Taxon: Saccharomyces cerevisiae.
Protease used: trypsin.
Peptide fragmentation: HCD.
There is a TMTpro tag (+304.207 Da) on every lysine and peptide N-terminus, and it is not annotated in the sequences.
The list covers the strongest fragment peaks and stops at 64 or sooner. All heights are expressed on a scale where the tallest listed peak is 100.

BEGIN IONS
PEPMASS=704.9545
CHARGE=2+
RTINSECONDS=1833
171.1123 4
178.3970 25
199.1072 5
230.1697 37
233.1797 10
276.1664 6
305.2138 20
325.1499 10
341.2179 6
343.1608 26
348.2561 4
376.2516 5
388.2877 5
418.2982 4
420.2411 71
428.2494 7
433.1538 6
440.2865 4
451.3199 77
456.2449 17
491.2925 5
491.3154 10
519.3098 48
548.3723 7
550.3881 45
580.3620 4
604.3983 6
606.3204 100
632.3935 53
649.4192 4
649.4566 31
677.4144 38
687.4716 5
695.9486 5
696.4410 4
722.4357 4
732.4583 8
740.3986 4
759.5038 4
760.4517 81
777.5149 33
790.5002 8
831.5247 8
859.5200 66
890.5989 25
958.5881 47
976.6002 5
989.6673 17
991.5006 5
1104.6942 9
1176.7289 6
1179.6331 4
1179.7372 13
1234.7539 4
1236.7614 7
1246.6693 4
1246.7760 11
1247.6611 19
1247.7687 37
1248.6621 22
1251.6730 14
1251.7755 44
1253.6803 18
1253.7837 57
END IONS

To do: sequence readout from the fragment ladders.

Neutral precursor mass: 1407.894 Da, from m/z 704.9545 at charge 2+.

y ladder (C-terminus first), start = water + proton (19.018):
y1 451.3199: +432.3021 = K(+304.21)
y2 550.3881: +99.0682 = V
y3 649.4566: +99.0685 = V
y4 777.5149: +128.0583 = Q
y5 890.5989: +113.0840 = L/I
y6 989.6673: +99.0684 = V
MH+ minus the last y ion: 419.23 = D with the terminal +304.21

From a start of one proton (1.007), the b ions read from the N-terminal end:
b1 420.2411: +419.2338 = D with the terminal +304.21
b2 519.3098: +99.0687 = V
b3 632.3935: +113.0837 = L/I
b4 760.4517: +128.0582 = Q
b5 859.5200: +99.0683 = V
b6 958.5881: +99.0681 = V
Gap from the last b ion to MH+ - H2O: 432.30 = K(+304.21)

Calculated mass 1407.895 Da; matched peptide DVIQVVK. The steps do not tell L from I, so the letters chosen there are not shown by the ladders.

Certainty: 99%
Fragment assignments: 451.3199 = y1, 550.3881 = y2, 649.4566 = y3, 777.5149 = y4, 890.5989 = y5, 989.6673 = y6, 420.2411 = b1, 519.3098 = b2, 632.3935 = b3, 760.4517 = b4, 859.5200 = b5, 958.5881 = b6, 759.5038 = y4-H2O, 491.3154 = a2, 604.3983 = a3, 732.4583 = a4, 831.5247 = a5, 695.9486 = precursor-H2O 2+, 696.4410 = precursor-NH3 2+, 341.2179 = internal-VIQ, 440.2865 = internal-VIQV, 305.2138 = whole tag